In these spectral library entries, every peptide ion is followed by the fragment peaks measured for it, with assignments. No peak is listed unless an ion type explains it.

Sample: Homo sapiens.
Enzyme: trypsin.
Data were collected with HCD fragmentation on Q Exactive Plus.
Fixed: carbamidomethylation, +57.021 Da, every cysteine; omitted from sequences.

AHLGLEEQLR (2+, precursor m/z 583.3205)
-----
110.071 <1702> "imm H"
112.087 <165> "imm R-NH3"
175.119 <1064> "y1"
181.109 <1791> "a2"
209.103 <10000> "b2"
214.154 <566> "int. QL-CO"
223.155 <423> "int. HL-CO"
242.150 <264> "int. QL"
251.151 <565> "int. HL"
304.177 <288> "b3-H2O"
322.187 <2896> "b3"
379.210 <357> "b4"
416.264 <356> "y3"
492.293 <282> "b5"
545.301 <528> "y4"
547.802 <2458> "y9 2+"
574.313 <387> "precursor-H2O 2+"
674.344 <1050> "y5"
787.429 <712> "y6"
844.451 <8193> "y7"
957.536 <9580> "y8"
-----
Confidence: 0.99

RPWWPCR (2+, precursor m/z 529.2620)
-----
112.087 <2092> "imm R-NH3"
133.043 <1701> "imm C(cam)"
157.109 <2588> "y1-H2O"
158.094 <787> "y1-NH3"
175.119 <3405> "y1"
254.163 <813> "b2"
415.179 <2577> "y3-NH3"
432.203 <986> "y3"
440.245 <940> "b3"
451.211 <991> "y6 2+"
520.256 <4422> "precursor-H2O 2+"
520.749 <10000> "precursor-NH3 2+"
598.326 <1050> "a4"
609.295 <705> "b4-NH3"
618.285 <1479> "y4"
626.314 <2867> "b4"
804.369 <1190> "y5"
883.412 <1303> "b6"
901.412 <6388> "y6"
-----
Confidence: 0.99

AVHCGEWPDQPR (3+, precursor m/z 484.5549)
-----
110.071 <6099> "imm H"
112.087 <1101> "imm R-NH3"
143.118 <1948> "a2"
159.092 <8837> "imm W"
175.120 <4384> "y1"
272.173 <1729> "y2"
306.658 <5826> "y5 2+"
308.172 <2051> "b3"
341.148 <966> "int. PDQ"
347.102 <1014> "int. CGE"
400.231 <3504> "y3"
515.258 <3734> "y4"
612.312 <10000> "y5"
626.273 <4065> "a6"
654.263 <5785> "b6"
840.352 <1357> "b7"
-----
Confidence: 0.99

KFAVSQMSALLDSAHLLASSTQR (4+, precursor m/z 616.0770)
-----
110.071 <1663> "imm H"
120.081 <6860> "imm F"
364.237 <1768> "int. HLL"
506.779 <2360> "y9 2+"
560.281 <3787> "y5-H2O"
578.294 <1839> "y5"
643.329 <10000> "y12 2+"
649.330 <3288> "y6"
661.364 <3566> "b6"
699.870 <9805> "y13 2+"
756.419 <4215> "y14 2+"
756.915 <4584> "y14 2+ 13C"
762.410 <4525> "y7"
791.931 <3400> "y15 2+"
792.427 <4956> "y15 2+ 13C"
835.445 <4613> "y16 2+"
862.425 <1914> "b8-NH3"
875.498 <3335> "y8"
933.488 <5375> "b18-H2O 2+"
950.478 <2383> "b9"
1063.554 <1951> "b10"
-----
Confidence: 0.99